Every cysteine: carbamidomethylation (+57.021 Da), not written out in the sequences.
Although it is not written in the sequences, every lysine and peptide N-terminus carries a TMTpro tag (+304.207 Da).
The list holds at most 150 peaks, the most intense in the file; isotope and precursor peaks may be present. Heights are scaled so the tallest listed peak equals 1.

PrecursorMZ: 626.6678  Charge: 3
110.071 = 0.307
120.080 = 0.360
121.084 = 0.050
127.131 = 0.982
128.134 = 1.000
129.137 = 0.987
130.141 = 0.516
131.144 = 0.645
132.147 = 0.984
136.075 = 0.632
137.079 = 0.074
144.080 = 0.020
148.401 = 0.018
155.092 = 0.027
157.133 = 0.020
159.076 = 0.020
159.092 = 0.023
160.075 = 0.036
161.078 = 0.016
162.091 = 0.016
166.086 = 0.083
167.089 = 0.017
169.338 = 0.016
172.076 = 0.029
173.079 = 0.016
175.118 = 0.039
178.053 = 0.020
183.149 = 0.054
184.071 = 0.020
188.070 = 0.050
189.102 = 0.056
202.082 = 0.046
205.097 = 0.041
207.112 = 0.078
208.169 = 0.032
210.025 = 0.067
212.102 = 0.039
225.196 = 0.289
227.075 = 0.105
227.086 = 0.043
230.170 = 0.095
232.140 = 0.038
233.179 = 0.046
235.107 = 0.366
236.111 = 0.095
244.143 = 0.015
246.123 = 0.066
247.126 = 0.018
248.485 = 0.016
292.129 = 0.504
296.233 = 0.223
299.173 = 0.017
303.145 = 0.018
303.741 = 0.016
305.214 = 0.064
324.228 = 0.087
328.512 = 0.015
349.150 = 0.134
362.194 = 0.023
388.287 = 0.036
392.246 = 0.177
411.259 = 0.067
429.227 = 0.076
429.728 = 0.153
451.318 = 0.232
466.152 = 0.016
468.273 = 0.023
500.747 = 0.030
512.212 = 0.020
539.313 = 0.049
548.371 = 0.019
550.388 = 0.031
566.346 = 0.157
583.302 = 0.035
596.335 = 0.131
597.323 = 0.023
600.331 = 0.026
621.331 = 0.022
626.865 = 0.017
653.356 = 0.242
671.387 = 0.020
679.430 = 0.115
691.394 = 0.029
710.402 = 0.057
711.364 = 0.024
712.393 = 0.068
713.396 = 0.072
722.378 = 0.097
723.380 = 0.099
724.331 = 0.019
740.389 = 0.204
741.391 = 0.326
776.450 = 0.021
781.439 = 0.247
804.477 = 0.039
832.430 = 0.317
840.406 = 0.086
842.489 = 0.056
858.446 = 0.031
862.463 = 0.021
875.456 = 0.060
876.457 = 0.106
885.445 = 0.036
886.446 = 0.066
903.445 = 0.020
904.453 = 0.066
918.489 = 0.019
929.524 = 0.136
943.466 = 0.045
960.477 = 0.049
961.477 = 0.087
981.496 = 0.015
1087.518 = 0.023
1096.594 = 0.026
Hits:
1. YELAHQPNFIEGR (98%)
Modifications: only the fixed ones
Elemental formula: C79[13C]7H129N21[15N]2O24
Bonds covered: 9 of 12
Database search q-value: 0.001
Measured neutral mass: 1876.982 Da
Order not shown by the fragments: P7-N8, F9-E11
Fragment matches:
| m/z | ion |
|---|---|
| 110.07 | immonium H |
| 120.08 | immonium F |
| 121.08 | immonium F isotope |
| 127.13 | reporter ion |
| 128.13 | reporter ion |
| 129.14 | reporter ion |
| 130.14 | reporter ion |
| 131.14 | reporter ion |
| 132.15 | reporter ion |
| 136.08 | immonium Y |
| 137.08 | immonium Y isotope |
| 175.12 | y1+ |
| 232.14 | y2+ |
| 305.21 | cleaved tag |
| 468.27 | b1+ |
| 597.32 | b2+ |
| 621.33 | y5+ |
| 710.40 | b3+ |
| 781.44 | b4+ |
| 832.43 | y7+ |
| 918.49 | b5+ |
| 943.47 | y8-NH3+ |
| 960.48 | y8+ |

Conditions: Protease for the digest: trypsin. MS instrument: Orbitrap Exploris 480. Multiply charged fragments may be listed at their singly charged m/z, since the data were charge-deconvoluted.